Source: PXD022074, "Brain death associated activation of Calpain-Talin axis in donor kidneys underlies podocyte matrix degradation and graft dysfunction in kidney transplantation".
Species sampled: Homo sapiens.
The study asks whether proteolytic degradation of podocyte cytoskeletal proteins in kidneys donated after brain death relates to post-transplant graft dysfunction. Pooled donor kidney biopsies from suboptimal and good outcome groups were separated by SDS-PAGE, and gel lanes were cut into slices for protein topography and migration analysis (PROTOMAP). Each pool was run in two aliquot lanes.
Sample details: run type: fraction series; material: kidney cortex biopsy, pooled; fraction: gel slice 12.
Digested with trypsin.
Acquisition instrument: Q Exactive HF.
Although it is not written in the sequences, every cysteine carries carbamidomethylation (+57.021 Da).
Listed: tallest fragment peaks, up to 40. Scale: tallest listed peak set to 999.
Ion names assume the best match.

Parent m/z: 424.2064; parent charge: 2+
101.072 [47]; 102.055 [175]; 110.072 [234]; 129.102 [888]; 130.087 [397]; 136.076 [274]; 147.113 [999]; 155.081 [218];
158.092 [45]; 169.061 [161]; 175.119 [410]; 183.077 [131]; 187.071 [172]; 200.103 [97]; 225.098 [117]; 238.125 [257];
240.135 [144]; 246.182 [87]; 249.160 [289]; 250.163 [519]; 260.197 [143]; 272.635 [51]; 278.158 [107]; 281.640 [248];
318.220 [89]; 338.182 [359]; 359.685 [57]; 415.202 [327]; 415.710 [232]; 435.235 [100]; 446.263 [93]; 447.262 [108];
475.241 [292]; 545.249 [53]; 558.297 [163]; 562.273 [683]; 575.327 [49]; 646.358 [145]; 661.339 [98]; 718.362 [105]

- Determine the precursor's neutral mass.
  846.398 Da; that is (m/z − 1.00728) times 2.

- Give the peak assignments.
  175.119 y1+ | 338.182 y2+ | 475.241 y3+ | 562.273 y4+ | 281.640 y4++ | 661.339 y5+ | 718.362 y6+ | 359.685 y6++ | 187.071 b2+ | 158.092 y1-NH3+ | 545.249 y4-NH3+ | 272.635 y4-H2O++ | 169.061 b2-H2O+ | 102.055 a1+ | 415.202 prec-H2O++ | 225.098 int SH | 110.072 H immonium | 136.076 Y immonium

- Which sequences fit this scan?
  1. EGVSHYR (0.99)

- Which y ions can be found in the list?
  y1, y2, y3, y4, y5 and y6.

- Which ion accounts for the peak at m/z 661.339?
  The identity of the m/z 661.339 peak is y5+: the last 5 residues (VSHYR), charge 1+.

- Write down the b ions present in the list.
  b2.